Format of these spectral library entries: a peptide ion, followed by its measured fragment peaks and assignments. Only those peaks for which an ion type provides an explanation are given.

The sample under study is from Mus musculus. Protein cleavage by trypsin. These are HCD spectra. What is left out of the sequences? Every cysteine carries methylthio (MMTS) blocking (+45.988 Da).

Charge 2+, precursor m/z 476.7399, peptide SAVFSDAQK
• 72.081(100.0) V immonium
• 84.045(14.5) Q-NH3 immonium
• 84.081(16.7) K-NH3 immonium
• 88.040(8.1) D immonium
• 101.071(17.3) Q immonium
• 120.081(19.2) F immonium
• 129.102(20.7) y(1)-H2O
• 130.086(11.6) y(1)-NH3
• 131.082(56.3) a(2)
• 147.113(20.9) y(1)
• 159.076(61.3) b(2)
• 240.134(9.8) b(3)-H2O
• 257.161(2.6) y(2)-H2O
• 258.145(32.9) b(3)
• 275.172(9.2) y(2)
• 346.209(14.4) y(3)
• 348.172(2.4) y(6)++
• 402.162(2.5) internal SDAQ
• 421.173(2.9) internal FSDA
• 461.237(6.9) y(4)
• 548.267(46.6) y(5)
• 677.329(2.9) y(6)-H2O
• 678.315(2.4) b(7)
• 695.336(60.2) y(6)
• 794.404(18.4) y(7)
Estimated confidence: 99%

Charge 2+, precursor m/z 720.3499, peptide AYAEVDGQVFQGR
• 173.092(6.1) internal AE-CO
• 175.119(10.1) y(1)
• 200.139(4.4) internal QV-CO
• 201.087(22.2) internal AE
• 201.123(6.8) internal EV-CO
• 207.113(45.7) a(2)
• 219.149(4.5) internal VF-CO
• 228.134(4.5) internal QV
• 229.118(4.3) internal EV
• 232.141(11.1) y(2)
• 235.108(50.0) b(2)
• 247.144(4.4) internal VF
• 272.124(2.5) internal VDG
• 300.155(11.3) internal AEV
• 301.114(1.8) internal DGQ
• 306.145(29.0) b(3)
• 360.199(14.8) y(3)
• 364.151(6.4) internal YAE
• 375.204(2.1) internal QVF
• 400.184(5.0) internal VDGQ
• 407.193(7.2) a(4)
• 415.183(4.4) internal AEVD
• 435.188(22.0) b(4)
• 507.267(31.0) y(4)
• 606.336(20.3) y(5)
• 734.393(10.4) y(6)
• 791.415(52.2) y(7)
• 834.366(2.0) b(8)
• 888.432(1.8) y(8)-H2O
• 889.418(4.4) y(8)-NH3
• 906.442(100.0) y(8)
• 988.488(2.2) y(9)-NH3
• 1005.511(59.3) y(9)
• 1116.546(4.2) y(10)-H2O
• 1134.553(27.3) y(10)
• 1205.589(42.2) y(11)
Estimated confidence: 99%